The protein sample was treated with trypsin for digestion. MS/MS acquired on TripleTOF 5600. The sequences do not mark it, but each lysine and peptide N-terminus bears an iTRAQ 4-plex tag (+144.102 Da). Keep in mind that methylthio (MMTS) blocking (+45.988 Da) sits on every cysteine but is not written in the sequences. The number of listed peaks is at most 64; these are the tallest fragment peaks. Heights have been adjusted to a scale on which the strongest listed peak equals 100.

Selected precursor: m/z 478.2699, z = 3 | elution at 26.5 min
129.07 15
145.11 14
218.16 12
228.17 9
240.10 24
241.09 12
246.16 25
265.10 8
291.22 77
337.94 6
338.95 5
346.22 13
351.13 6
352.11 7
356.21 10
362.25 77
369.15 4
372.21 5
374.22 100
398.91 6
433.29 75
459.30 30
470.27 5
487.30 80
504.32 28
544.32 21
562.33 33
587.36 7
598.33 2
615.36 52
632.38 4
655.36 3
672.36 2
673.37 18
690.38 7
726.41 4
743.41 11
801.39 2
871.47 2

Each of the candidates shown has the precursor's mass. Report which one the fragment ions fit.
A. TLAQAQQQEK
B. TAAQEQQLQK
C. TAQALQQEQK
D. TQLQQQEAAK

D

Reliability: high
Peak labels:
- 291.22: y1
- 362.25: y2
- 433.29: y3
- 562.33: y4
- 246.16: b1
- 374.22: b2
- 487.30: b3
- 615.36: b4
- 743.41: b5
- 871.47: b6
- 544.32: y4-H2O
- 673.37: y5-NH3
- 356.21: b2-H2O
- 470.27: b3-NH3
- 598.33: b4-NH3
- 218.16: a1
- 346.22: a2
- 459.30: a3
- 587.36: a4